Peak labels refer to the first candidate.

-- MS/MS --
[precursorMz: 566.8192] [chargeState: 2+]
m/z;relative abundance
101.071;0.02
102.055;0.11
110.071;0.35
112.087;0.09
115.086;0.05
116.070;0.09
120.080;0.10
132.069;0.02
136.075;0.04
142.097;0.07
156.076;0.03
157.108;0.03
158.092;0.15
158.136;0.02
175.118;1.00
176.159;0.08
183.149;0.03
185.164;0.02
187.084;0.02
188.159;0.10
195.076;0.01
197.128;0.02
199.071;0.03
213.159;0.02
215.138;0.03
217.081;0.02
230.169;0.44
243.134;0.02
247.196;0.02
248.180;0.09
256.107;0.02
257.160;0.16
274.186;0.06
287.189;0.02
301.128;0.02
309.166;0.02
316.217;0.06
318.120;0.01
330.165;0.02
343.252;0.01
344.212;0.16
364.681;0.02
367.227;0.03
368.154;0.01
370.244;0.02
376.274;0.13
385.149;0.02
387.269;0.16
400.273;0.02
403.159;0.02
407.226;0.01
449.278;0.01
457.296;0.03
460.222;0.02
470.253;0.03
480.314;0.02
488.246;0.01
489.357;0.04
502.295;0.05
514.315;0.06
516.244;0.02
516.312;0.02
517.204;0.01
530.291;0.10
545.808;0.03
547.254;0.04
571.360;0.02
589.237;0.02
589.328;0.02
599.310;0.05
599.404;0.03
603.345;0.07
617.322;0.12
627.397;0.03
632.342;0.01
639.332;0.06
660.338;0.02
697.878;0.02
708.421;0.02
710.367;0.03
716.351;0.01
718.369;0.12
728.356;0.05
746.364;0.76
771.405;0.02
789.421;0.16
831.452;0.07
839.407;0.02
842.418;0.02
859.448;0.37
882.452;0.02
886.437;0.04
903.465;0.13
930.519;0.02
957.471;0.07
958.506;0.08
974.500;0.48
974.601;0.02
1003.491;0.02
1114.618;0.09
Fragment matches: 175.118 = y1 | 274.186 = y2 | 387.269 = y3 | 516.312 = y4 | 603.345 = y5 | 789.421 = y6 | 344.212 = b1 | 530.291 = b2 | 617.322 = b3 | 746.364 = b4 | 859.448 = b5 | 157.108 = y1-H2O | 158.092 = y1-NH3 | 257.160 = y2-NH3 | 370.244 = y3-NH3 | 771.405 = y6-H2O | 599.310 = b3-H2O | 728.356 = b4-H2O | 842.418 = b5-NH3 | 316.217 = a1 | 502.295 = a2 | 589.328 = a3 | 718.369 = a4 | 831.452 = a5 | 185.164 = int. IV-CO | 199.071 = int. SE-H2O | 213.159 = int. IV | 215.138 = int. EI-CO | 217.081 = int. SE | 243.134 = int. EI | 330.165 = int. SEI | 385.149 = int. WSE-H2O | 403.159 = int. WSE | 516.244 = int. WSEI | 102.055 = immonium E | 112.087 = immonium R-NH3 | 230.169 = tag ion
Candidate peptides:
#1 (tmt)-NWSEIVR [0.99]
Modified residues: a TMT 6/10/11-plex tag on the N-terminus | Monoisotopic mass: 1131.6239 Da | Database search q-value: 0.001 | Source protein: Dynein axonemal heavy chain 7 (NEMVEDRAFT_v1g246369, A7SNG1) | Location: 3330-3336 | Species: Nematostella vectensis

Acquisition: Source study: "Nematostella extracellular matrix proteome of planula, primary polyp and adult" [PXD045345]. In terms of species, the sample is from Nematostella vectensis. Sample conditions: material: decellularized mesoglea (extracellular matrix). The proteins were cleaved with trypsin. MS/MS acquired on Q Exactive.